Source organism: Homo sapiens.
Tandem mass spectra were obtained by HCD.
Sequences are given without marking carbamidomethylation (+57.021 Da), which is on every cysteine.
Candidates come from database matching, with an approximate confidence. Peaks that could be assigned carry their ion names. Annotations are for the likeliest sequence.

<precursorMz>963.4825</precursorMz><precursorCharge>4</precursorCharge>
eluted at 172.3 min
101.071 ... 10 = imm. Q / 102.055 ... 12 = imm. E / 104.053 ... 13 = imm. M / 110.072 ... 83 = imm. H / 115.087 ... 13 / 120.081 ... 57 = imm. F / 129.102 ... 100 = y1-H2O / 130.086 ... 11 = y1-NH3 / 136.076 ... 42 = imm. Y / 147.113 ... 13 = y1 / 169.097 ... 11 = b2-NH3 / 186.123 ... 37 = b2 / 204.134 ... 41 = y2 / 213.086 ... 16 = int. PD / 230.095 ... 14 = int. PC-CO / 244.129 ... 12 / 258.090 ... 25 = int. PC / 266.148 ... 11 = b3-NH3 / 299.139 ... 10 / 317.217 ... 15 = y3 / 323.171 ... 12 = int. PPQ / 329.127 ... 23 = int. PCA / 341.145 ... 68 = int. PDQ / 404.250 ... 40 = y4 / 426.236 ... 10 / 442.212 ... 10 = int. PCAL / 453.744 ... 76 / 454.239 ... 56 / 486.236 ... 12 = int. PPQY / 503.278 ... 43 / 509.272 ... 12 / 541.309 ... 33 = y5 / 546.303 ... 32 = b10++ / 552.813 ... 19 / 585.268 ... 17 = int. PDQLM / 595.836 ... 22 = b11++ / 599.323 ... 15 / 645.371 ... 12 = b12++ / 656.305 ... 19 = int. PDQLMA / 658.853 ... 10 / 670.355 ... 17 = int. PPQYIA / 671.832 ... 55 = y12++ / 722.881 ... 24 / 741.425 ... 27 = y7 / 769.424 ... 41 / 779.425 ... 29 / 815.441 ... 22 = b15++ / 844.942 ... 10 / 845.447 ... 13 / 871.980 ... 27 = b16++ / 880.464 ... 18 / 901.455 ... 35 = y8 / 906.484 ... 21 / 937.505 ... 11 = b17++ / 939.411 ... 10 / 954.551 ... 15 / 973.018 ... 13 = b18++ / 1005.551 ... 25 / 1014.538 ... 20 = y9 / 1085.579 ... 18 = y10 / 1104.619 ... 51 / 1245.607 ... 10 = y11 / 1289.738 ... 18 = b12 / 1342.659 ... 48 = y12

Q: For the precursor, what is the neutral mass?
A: Applying (m/z − 1.00728) × 4 yields 3849.901 Da.

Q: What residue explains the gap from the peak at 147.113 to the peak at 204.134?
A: Here the gap is 57.021, a match for glycine (G) with its residue mass of 57.021.

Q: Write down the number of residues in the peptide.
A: Number of residues: 36.

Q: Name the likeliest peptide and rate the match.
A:
* GKPPQYIAVHVVPDQLMAFGGSSEPCALCSLHSIGK (prob. 99%)

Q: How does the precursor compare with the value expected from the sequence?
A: By calculation the m/z is 963.4824, which means an error of +0.1 ppm.

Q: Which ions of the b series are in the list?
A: b2, b10, b11, b12, b15, b16, b17 and b18.

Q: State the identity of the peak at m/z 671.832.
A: The identity of the m/z 671.832 peak is y12++: the last 12 residues (PCALCSLHSIGK), charge 2+.